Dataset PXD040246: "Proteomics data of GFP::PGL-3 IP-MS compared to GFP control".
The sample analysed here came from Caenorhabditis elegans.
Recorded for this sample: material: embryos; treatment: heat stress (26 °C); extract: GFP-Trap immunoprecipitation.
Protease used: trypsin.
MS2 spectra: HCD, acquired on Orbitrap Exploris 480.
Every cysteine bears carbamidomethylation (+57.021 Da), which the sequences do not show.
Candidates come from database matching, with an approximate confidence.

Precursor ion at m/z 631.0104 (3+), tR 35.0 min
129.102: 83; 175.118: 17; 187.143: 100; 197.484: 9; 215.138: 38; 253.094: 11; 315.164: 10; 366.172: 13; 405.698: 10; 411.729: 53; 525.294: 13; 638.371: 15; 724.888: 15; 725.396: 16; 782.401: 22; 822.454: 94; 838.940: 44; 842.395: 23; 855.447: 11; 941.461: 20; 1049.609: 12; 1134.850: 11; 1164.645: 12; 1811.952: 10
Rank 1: TIIDHFDVKPSINHVR (prob. 0.99)
Modifications: none
Elemental formula: C85H135N25O24
Calculated mass: 1890.0112 Da
Share of listed intensity explained: 80%
Bonds covered: 11 of 15
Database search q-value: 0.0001
Protein: GCS light chain (gclm-1, A9CZN9)
Organism: Caenorhabditis elegans
Precursor neutral mass: 1890.009 Da
Ion assignments: 175.118: y1 | 187.143: a2 | 215.138: b2 | 253.094: internal DH | 315.164: internal SIN | 366.172: internal IDH | 411.729: y7^2 | 525.294: y4 | 638.371: y5 | 724.888: y12^2 | 725.396: y6 | 782.401: y13^2 | 822.454: y7 | 838.940: y14^2 | 842.395: b7 | 941.461: b8 | 1049.609: y9 | 1164.645: y10